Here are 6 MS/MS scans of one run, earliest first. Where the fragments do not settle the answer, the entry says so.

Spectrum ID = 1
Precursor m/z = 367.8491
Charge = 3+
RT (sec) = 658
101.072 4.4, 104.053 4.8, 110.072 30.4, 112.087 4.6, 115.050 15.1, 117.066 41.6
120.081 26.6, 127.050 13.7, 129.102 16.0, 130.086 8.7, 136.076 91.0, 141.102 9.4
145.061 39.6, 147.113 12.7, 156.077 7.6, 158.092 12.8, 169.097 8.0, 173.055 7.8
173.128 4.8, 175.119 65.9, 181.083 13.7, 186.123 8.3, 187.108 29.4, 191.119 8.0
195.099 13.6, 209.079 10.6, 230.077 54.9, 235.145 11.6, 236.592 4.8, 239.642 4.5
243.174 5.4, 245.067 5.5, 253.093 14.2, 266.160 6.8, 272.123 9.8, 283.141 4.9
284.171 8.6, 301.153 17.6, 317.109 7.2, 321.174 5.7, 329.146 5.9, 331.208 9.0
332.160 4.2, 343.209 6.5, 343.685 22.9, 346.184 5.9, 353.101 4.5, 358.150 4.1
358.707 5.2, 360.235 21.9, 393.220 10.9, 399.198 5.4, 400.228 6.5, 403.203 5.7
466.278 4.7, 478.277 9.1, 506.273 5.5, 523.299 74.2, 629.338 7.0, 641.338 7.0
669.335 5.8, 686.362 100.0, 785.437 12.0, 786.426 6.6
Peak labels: y(1) at 175.119 | y(2) at 360.235 | y(3) at 523.299 | y(4) at 686.362 | y(4)++ at 343.685 | y(5) at 785.437 | y(5)++ at 393.220 | b(2) at 145.061 | b(4) at 317.109 | y(1)-NH3 at 158.092 | y(2)-NH3 at 343.209 | y(3)-NH3 at 506.273 | y(4)-NH3 at 669.335 | b(2)-H2O at 127.050 | a(2) at 117.066 | int. GG at 115.050 | int. GD at 173.055 | int. GGD at 230.077 | int. GDV at 272.123 | int. GGDV at 329.146 | immonium R-NH3 at 112.087 | immonium Y at 136.076
Peptide: SGGDVYYK[Carbamidomethyl]R (confidence 90%)
Modified residues: carbamidomethylation on K8
Monoisotopic mass: 1100.5251 Da
Precursor mass error: +0.4 ppm
Share of listed intensity explained: 62%
From protein: Fibrinogen gamma chain (fgg, A0A1S3RF10)

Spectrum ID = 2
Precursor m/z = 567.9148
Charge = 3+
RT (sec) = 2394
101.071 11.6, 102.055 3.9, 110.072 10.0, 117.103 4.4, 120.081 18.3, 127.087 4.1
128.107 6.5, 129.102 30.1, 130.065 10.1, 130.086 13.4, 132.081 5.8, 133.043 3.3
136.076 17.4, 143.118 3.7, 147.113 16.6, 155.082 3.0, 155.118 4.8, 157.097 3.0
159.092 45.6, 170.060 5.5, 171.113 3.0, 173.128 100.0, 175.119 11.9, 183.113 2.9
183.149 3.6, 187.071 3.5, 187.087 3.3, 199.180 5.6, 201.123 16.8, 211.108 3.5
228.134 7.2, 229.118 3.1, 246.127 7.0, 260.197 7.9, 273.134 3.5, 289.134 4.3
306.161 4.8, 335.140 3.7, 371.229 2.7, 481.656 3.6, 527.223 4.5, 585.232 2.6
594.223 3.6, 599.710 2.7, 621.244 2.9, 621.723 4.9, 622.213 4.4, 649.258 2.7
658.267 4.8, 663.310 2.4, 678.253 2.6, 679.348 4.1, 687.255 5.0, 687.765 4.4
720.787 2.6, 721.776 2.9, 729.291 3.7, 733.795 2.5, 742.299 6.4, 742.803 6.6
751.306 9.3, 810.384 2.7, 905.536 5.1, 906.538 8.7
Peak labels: y(1) at 147.113 | y(2) at 260.197 | y(8)++ at 527.223 | y(10)++ at 658.267 | y(11)++ at 751.306 | b(2) at 201.123 | b(11)++ at 721.776 | y(1)-H2O at 129.102 | y(1)-NH3 at 130.086 | y(3)-H2O at 371.229 | y(11)-NH3++ at 742.803 | b(2)-H2O at 183.113 | a(2) at 173.128 | immonium E at 102.055 | immonium H at 110.072 | immonium F at 120.081 | immonium C(cam) at 133.043 | immonium W at 159.092
Peptide: TVWFDC[Carbamidomethyl]DLTHEIK with a potassium ion in place of a proton (+37.956 Da) (unlocalised) (confidence 40%)

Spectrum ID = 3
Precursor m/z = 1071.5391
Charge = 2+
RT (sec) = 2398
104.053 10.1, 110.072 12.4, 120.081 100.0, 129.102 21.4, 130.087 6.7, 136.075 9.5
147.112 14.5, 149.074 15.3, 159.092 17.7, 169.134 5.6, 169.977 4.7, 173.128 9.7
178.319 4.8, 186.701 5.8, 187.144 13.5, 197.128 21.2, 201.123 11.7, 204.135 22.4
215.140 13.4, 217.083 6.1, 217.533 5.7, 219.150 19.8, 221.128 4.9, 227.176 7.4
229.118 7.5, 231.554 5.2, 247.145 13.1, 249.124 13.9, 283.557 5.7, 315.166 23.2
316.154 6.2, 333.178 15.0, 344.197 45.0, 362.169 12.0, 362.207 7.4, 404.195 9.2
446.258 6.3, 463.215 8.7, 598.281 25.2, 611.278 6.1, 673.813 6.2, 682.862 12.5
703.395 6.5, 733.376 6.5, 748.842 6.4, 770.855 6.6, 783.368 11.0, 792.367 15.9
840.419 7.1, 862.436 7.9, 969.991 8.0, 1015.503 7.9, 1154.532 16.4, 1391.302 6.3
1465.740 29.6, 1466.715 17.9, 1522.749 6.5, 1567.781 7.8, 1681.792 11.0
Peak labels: y(1) at 147.112 | y(2) at 204.135 | y(3) at 333.178 | y(4) at 446.258 | y(7) at 703.395 | y(10) at 1154.532 | y(13) at 1465.740 | y(13)++ at 733.376 | y(15) at 1681.792 | b(2) at 215.140 | b(3) at 362.207 | b(13)++ at 748.842 | b(14)++ at 792.367 | b(17)++ at 969.991 | y(1)-H2O at 129.102 | y(1)-NH3 at 130.087 | y(3)-H2O at 315.166 | y(3)-NH3 at 316.154 | b(2)-H2O at 197.128 | b(3)-H2O at 344.197 | b(14)-H2O++ at 783.368 | a(2) at 187.144 | int. SI-CO at 173.128 | int. SI at 201.123 | int. DT at 217.083 | int. FV-CO at 219.150 | int. TF-CO at 221.128 | int. II at 227.176 | int. FV at 247.145 | int. TF at 249.124 | int. FVD at 362.169 | int. TFVD at 463.215 | immonium H at 110.072 | immonium F at 120.081 | immonium Y at 136.075
Peptide: LTFVDTPTIYEHGSIIEGK with a sodium ion in place of a proton (+21.982 Da) (unlocalised) (confidence 90%)
From protein: Alpha-2-macroglobulin isoform X1 (LOC106612536, A0ABM3FAW8)

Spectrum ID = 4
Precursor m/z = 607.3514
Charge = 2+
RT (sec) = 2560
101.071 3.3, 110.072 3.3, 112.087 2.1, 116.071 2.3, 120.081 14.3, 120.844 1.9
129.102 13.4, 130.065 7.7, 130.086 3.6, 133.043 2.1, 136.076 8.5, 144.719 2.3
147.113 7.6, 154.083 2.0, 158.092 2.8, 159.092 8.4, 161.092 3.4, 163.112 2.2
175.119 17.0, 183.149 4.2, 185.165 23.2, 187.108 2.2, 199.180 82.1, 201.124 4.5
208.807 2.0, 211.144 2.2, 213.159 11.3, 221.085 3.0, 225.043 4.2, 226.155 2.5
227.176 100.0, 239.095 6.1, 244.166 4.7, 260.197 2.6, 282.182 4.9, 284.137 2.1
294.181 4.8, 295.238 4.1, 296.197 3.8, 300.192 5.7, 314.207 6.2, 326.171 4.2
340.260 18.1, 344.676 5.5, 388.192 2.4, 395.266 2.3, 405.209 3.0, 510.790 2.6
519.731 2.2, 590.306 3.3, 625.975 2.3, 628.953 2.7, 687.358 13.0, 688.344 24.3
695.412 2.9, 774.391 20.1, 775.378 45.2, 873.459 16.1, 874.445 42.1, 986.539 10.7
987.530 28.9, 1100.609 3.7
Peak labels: y(1) at 175.119 | y(3) at 405.209 | y(5) at 688.344 | y(5)++ at 344.676 | y(6) at 775.378 | y(6)++ at 388.192 | y(7) at 874.445 | y(8) at 987.530 | y(9) at 1100.609 | b(2) at 227.176 | b(3) at 340.260 | y(1)-NH3 at 158.092 | a(2) at 199.180 | int. IV-CO at 185.165 | int. VS at 187.108 | int. IV at 213.159 | int. IVS-H2O at 282.182 | int. IVS at 300.192 | immonium R-NH3 at 112.087 | immonium W at 159.092
Peptide: LLIVSPWTQ[Deamidated]R (confidence 95%)
Modified residues: deamidation on Q9
Monoisotopic mass: 1212.6867 Da
Precursor mass error: +1.3 ppm
Share of listed intensity explained: 67%

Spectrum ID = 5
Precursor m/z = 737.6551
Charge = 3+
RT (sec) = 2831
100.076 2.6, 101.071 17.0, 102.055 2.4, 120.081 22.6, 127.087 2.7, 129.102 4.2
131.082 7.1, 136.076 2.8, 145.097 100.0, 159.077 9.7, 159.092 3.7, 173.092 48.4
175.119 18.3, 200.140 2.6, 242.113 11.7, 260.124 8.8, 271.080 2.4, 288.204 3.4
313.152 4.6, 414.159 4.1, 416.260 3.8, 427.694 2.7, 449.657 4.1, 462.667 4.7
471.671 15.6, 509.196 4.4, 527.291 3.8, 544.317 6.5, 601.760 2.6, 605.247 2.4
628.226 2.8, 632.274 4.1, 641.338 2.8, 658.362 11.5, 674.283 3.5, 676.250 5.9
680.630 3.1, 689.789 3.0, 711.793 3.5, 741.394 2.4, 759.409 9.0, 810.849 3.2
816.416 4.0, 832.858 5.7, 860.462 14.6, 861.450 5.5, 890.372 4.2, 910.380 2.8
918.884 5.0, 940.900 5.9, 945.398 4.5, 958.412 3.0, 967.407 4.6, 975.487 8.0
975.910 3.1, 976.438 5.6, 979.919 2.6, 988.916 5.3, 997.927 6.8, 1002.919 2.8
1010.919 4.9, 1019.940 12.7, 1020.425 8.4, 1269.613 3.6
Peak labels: y(1) at 175.119 | y(2) at 288.204 | y(3) at 416.260 | y(4) at 544.317 | y(5) at 658.362 | y(6) at 759.409 | y(7) at 860.462 | y(8) at 975.487 | y(10) at 1269.613 | y(11)++ at 711.793 | y(13)++ at 832.858 | y(14)++ at 890.372 | y(15)++ at 940.900 | y(16)++ at 976.438 | y(17)++ at 1019.940 | b(2) at 173.092 | b(3) at 260.124 | y(4)-NH3 at 527.291 | y(5)-NH3 at 641.338 | y(6)-H2O at 741.394 | y(16)-H2O++ at 967.407 | y(17)-H2O++ at 1010.919 | b(3)-H2O at 242.113 | b(4)-H2O at 313.152 | a(2) at 145.097 | int. AS-CO at 131.082 | int. AS at 159.077 | immonium Q at 101.071 | immonium E at 102.055 | immonium F at 120.081
Peptide: TASATDIEDFFDTTNQQIR with a calcium ion in place of two protons (+37.947 Da) (unlocalised) (confidence 90%)
From protein: Complement C4 (LOC106573398, A0ABM3EVL7)

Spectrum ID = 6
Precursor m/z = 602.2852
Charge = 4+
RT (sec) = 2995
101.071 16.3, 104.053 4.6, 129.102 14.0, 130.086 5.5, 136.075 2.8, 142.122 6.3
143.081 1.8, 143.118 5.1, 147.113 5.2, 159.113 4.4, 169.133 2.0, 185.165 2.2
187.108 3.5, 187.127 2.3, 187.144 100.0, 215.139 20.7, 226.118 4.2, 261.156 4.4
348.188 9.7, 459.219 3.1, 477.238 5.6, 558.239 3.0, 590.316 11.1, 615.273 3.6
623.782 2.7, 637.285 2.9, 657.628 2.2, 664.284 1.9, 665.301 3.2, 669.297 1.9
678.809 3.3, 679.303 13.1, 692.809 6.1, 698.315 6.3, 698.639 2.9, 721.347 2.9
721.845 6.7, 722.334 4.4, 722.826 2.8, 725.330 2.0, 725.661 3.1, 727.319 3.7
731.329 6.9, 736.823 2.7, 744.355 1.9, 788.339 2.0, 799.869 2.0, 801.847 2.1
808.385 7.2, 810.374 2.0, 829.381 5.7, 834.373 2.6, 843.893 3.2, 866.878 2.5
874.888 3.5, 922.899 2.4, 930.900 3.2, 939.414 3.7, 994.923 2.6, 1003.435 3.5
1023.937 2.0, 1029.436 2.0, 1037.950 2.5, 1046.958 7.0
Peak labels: y(1) at 147.113 | y(2) at 261.156 | y(3) at 348.188 | y(5) at 590.316 | y(6) at 721.347 | y(7) at 808.385 | y(14)++ at 874.888 | y(15)++ at 939.414 | y(16)++ at 1003.435 | y(17)++ at 1046.958 | b(2) at 215.139 | y(1)-H2O at 129.102 | y(1)-NH3 at 130.086 | y(4)-H2O at 459.219 | y(15)-NH3++ at 930.900 | y(16)-NH3++ at 994.923 | y(17)-H2O++ at 1037.950 | a(2) at 187.144 | int. VS-CO at 159.113 | int. VS at 187.108 | immonium Q at 101.071 | immonium M at 104.053 | immonium Y at 136.075
Peptide: TIVSQEEQIYQLQSMLESNK, carrying a calcium ion in place of two protons (+37.947 Da) at an undetermined site (confidence 90%)
From protein: Fibrinogen gamma chain (fgg, A0A1S3RF10)

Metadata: The biological source of the sample is Salmo salar. Sample conditions: material: blood serum. Digested with trypsin. The peptide ions were fragmented by HCD; the mass spectrometer was Q Exactive.